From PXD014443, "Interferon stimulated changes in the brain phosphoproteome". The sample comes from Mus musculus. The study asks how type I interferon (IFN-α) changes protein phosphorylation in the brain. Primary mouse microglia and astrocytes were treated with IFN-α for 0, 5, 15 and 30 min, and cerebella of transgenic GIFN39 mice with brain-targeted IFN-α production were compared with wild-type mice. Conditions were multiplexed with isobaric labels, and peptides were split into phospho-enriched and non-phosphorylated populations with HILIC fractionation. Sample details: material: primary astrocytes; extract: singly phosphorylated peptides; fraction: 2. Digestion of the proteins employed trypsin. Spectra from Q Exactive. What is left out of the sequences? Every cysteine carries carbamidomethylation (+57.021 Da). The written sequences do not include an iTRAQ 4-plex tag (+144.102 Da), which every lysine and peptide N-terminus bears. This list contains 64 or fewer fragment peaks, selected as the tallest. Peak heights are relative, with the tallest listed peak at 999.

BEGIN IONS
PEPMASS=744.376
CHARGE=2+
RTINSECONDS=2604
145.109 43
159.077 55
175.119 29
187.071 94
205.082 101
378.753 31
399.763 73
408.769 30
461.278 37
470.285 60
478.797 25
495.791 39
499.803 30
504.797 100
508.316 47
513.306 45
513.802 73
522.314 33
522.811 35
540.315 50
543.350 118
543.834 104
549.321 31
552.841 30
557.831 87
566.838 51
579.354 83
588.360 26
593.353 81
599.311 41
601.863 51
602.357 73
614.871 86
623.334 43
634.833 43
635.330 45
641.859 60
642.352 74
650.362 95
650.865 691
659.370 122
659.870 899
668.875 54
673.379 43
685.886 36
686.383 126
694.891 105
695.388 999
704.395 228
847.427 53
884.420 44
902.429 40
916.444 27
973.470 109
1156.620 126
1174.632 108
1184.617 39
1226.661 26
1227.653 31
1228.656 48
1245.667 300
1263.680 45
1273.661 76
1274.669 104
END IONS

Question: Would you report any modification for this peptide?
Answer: Yes, list phosphorylation on S3.

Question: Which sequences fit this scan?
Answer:
#1 KGS[+79.9663]VRGTSAADA - 0.95

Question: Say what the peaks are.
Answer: 695.388 (precursor-H3PO4 2+); 650.865 (b11-H3PO4 2+); 543.350 (b3-H3PO4); 973.470 (y11-H3PO4); 205.082 (y2); 187.071 (y2-H2O); 557.831 (b9-H3PO4 2+); 593.353 (b10-H3PO4 2+); 642.352 (b10 2+); 847.427 (y9); 145.109 (intact tag); 522.811 (b8-H3PO4 2+ isotope); 522.314 (b8-H3PO4 2+); 916.444 (y10-H3PO4); 478.797 (b7-H3PO4 2+)

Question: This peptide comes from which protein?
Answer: Phosphatidylinositol transfer protein beta isoform (Pitpnb, P53811), residues 260 to 271.

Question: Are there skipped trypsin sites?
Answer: Missed sites: 2, after K1 and R5.

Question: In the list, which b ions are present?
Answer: b10.

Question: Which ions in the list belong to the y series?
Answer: y2 and y9.